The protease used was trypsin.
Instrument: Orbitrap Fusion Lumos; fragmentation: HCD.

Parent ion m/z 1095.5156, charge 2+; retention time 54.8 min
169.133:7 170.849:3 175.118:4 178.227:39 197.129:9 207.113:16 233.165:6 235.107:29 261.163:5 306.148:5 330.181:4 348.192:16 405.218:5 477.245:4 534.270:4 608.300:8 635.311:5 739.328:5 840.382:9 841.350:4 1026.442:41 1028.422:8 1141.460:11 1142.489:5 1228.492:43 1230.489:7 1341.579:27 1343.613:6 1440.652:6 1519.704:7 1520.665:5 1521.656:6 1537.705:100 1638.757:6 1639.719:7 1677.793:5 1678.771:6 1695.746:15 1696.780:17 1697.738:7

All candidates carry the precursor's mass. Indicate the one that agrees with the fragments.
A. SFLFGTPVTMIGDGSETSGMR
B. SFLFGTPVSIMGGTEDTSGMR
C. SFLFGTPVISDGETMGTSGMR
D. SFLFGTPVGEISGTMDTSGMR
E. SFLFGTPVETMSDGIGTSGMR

C

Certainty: 0.99
Fragment matches:
y15: 1537.705
y12: 1228.492
y10: 1026.442
b2: 235.107
y13: 1341.579
a2: 207.113
b3: 348.192
y17: 1695.746
y11: 1141.460
y8: 840.382
int PV: 197.129
int PV-CO: 169.133
y15-H2O: 1519.704
y14: 1440.652
y16: 1638.757
y15-NH3 iso1: 1521.656
y17-NH3: 1678.771
y15-NH3: 1520.665
int FGT: 306.148
b6-H2O: 635.311
y7: 739.328
y1: 175.118
b4-H2O: 477.245
b3-H2O: 330.181
b5-H2O: 534.270